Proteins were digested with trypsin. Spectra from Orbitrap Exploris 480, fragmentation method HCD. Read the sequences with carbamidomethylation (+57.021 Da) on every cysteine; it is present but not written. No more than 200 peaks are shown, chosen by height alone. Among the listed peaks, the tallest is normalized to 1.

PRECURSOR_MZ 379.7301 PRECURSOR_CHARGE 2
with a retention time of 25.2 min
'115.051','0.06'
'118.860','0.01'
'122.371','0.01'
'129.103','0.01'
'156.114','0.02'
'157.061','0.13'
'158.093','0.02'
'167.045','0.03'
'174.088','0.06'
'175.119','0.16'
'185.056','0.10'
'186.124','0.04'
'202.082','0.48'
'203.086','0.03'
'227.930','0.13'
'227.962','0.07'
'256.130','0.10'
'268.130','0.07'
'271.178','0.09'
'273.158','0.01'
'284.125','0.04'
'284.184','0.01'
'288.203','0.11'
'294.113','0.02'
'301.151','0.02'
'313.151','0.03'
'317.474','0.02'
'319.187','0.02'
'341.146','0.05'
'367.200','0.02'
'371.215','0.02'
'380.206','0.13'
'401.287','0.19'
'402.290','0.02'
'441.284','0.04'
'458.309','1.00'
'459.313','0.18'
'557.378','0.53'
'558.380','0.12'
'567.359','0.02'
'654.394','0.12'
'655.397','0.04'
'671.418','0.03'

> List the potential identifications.
SNVGLIR
Reliability: confident

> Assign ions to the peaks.
175.119  y_1
288.203  y_2
401.287  y_3
458.309  y_4
557.378  y_5
671.418  y_6
202.082  b_2
301.151  b_3
158.093  y_1-NH3
271.178  y_2-NH3
441.284  y_4-NH3
654.394  y_6-NH3
185.056  b_2-NH3
284.125  b_3-NH3
341.146  b_4-NH3
174.088  a_2
273.158  a_3
371.215  precursor-NH3++
203.086  b_2 iso1
402.290  y_3 iso1
459.313  y_4 iso1
558.380  y_5 iso1
655.397  y_6-NH3 iso1

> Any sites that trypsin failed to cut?
No, none.

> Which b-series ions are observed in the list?
b2 and b3.

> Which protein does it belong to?
Enoyl-CoA hydratase, mitochondrial (ECHS1, A0A0P6IX54, Heterocephalus glaber), residues 45 to 51 (not unique: other genes encoding it, 1).

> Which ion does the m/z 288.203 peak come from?
m/z 288.203 is assigned as y_2, that is, the last 2 residues (IR), charge 1+.